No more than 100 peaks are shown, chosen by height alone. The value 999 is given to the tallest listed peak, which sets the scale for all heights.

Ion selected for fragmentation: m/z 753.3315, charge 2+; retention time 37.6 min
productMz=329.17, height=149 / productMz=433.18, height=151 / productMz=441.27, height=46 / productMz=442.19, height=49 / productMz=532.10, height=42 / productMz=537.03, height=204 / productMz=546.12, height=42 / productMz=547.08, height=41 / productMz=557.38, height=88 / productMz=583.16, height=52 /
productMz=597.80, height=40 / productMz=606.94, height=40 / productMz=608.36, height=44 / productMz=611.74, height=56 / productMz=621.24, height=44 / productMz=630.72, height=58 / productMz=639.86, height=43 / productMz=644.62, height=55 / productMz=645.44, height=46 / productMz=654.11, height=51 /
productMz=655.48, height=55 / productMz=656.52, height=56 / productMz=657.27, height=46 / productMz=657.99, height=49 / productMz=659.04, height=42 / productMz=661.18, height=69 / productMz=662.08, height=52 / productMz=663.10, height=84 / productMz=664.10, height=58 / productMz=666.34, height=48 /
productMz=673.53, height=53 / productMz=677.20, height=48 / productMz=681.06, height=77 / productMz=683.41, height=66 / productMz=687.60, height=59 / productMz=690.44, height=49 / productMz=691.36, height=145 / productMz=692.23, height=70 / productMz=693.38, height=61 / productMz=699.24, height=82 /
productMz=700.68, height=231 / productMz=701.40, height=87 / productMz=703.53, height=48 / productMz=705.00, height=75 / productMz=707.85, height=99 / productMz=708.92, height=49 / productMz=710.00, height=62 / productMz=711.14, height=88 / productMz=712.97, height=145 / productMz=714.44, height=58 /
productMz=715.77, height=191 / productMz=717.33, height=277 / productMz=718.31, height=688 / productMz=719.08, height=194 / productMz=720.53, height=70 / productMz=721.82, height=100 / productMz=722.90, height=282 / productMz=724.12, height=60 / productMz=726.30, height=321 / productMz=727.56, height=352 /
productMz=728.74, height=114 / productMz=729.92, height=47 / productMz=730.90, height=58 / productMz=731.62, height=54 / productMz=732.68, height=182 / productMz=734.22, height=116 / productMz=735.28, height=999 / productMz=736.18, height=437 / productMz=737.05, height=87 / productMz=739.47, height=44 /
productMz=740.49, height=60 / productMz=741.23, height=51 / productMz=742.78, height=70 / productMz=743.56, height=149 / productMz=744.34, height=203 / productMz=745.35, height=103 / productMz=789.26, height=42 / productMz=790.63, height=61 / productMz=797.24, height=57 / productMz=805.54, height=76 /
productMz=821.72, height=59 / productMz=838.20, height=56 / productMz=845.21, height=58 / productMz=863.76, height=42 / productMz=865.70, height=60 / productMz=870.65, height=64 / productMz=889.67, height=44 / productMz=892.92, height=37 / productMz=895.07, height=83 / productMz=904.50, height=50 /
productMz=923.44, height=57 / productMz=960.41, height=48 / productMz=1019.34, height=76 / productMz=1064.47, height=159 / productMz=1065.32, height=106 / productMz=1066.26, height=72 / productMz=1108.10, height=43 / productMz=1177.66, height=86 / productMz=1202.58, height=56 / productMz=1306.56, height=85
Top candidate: [Carbamidomethyl]-AAEIDC[Carbamidomethyl]QDIEER - 20% / [Carbamidomethyl]-AAEIDC[Carbamidomethyl]QDLEER - 20%
The I/L forms fit the peaks equally well.
Fragment assignments under the best match:
329.17: b3+
433.18: y3+
442.19: b4+
557.38: b5+
699.24: b6-H2O+
717.33: b6+
744.34: precursor-H2O++
960.41: b8+
1064.47: y8+
1065.32: y8+ isotope
1177.66: y9+
1202.58: b10+
1306.56: y10+

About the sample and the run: Digestion of the proteins employed trypsin. How were the ions fragmented? By CID. Low-resolution MS/MS; allow 0.5 m/z on fragment masses.